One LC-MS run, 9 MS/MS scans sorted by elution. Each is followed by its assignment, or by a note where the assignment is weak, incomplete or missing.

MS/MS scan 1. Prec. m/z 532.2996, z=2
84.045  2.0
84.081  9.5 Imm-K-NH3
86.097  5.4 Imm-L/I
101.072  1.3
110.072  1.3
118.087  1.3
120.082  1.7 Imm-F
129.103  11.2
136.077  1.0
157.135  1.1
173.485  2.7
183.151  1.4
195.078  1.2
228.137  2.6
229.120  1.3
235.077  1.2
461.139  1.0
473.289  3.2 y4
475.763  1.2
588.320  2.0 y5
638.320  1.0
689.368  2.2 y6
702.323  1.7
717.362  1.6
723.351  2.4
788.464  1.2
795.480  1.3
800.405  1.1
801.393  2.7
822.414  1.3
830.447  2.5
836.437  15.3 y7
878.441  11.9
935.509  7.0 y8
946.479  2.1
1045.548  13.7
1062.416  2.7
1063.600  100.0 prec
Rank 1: KVFTDANRL (confidence 0.99)
PTMs: none | Formula: C47H78N14O14 | Residues the ladder does not order: A6-L9

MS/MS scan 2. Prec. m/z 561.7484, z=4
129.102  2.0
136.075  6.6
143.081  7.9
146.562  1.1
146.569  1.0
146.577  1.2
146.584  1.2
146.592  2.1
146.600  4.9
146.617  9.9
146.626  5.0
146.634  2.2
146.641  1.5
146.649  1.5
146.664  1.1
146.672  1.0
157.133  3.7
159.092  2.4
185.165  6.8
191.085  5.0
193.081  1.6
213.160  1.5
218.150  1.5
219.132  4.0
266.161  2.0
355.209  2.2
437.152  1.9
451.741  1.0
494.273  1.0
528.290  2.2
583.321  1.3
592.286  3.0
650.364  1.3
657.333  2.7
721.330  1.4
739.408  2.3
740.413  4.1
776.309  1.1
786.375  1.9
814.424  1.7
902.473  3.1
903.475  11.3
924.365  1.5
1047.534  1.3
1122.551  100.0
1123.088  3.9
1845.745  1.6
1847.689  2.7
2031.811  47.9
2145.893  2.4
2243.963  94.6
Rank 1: unidentified

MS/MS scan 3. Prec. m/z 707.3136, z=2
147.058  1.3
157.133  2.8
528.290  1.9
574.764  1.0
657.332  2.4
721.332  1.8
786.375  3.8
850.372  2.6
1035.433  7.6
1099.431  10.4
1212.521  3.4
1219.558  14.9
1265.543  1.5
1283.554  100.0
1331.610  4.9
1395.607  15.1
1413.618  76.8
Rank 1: no confident match

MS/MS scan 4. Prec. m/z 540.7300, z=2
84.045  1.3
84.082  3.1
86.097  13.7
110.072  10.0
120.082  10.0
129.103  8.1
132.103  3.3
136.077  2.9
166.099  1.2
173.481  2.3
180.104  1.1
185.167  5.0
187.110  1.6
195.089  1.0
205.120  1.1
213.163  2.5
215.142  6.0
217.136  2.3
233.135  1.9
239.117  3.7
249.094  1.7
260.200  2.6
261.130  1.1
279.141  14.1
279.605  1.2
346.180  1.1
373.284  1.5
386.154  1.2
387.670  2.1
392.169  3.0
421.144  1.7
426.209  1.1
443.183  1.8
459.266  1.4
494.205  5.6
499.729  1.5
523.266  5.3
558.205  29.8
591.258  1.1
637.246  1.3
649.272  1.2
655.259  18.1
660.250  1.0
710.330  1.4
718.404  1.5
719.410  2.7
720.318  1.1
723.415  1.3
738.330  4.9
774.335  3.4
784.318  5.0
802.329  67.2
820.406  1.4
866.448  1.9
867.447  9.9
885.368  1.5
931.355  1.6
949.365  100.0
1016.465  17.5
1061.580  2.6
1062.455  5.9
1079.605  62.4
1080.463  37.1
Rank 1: not identified

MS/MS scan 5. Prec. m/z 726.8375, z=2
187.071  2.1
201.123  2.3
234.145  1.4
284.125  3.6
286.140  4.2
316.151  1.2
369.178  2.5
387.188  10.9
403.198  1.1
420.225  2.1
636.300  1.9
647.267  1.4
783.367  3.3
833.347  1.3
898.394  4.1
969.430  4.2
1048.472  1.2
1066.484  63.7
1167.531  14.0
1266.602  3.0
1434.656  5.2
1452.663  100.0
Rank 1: none found

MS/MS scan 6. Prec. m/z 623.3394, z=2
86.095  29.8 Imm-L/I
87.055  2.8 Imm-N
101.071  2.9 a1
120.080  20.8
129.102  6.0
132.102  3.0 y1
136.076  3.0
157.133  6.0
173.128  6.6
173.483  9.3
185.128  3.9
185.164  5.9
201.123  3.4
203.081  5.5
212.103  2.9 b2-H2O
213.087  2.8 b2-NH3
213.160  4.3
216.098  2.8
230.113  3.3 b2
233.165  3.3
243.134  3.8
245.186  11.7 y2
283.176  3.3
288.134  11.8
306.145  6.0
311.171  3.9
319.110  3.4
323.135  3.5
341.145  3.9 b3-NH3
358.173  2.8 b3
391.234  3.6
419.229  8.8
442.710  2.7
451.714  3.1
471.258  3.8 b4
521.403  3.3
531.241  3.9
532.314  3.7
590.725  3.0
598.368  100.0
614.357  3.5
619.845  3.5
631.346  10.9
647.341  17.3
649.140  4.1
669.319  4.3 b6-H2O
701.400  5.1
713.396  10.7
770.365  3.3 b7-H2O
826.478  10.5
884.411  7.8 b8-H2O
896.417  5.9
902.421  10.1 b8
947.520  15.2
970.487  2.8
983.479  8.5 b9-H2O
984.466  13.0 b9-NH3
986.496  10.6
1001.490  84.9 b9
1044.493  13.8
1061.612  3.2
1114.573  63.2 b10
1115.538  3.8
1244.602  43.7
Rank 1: QTQISETNVIL (confidence 0.98)
PTMs: none | Formula: C53H92N14O20 | Residues the ladder does not order: Q1-T2, S5-N8

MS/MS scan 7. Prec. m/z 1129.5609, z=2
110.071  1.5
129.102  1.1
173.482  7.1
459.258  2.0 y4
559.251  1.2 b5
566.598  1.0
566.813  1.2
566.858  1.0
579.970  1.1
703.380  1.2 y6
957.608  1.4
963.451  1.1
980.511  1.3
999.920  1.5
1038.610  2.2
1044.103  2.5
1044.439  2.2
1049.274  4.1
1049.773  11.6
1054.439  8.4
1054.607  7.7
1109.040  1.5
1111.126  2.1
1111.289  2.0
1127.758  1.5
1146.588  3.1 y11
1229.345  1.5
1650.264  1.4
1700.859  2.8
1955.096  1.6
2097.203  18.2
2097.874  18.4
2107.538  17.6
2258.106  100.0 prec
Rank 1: SQQSQPVELDPFGAAPFPSKQ (confidence 0.60)

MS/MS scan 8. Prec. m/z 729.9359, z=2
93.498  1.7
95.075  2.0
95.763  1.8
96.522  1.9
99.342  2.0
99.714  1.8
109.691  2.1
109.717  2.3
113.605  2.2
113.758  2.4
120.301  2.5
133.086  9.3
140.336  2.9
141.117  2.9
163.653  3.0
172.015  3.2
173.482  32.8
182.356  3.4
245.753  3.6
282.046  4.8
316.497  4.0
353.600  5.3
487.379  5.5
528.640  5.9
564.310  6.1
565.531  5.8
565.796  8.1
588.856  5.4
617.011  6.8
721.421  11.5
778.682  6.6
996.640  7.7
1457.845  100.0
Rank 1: unassigned

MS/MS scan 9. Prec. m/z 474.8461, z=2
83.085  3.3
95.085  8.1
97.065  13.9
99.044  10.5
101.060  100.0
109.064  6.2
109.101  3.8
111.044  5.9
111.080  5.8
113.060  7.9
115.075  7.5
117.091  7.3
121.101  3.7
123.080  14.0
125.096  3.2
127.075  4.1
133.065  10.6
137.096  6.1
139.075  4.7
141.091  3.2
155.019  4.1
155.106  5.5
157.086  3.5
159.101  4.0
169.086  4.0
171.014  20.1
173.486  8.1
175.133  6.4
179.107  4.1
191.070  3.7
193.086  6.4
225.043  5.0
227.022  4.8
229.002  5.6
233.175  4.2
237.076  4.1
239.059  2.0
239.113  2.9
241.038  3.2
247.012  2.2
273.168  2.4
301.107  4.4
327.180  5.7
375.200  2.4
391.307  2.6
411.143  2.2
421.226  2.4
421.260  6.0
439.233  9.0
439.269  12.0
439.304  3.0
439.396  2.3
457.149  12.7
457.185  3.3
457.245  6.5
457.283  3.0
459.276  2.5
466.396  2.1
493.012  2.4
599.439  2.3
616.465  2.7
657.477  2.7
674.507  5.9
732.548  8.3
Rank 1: unknown

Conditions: Origin (species): Homo sapiens. Experimental condition: run type: fraction series; strain: SK-N-MC expressing HLA-A*02:01; material: cells; health: Ewing sarcoma; treatment: untreated; extract: HLA class I peptides (bb7.2 immunoprecipitation); fraction: 6. Digestion enzyme: none used. Spectra were acquired on Orbitrap Fusion.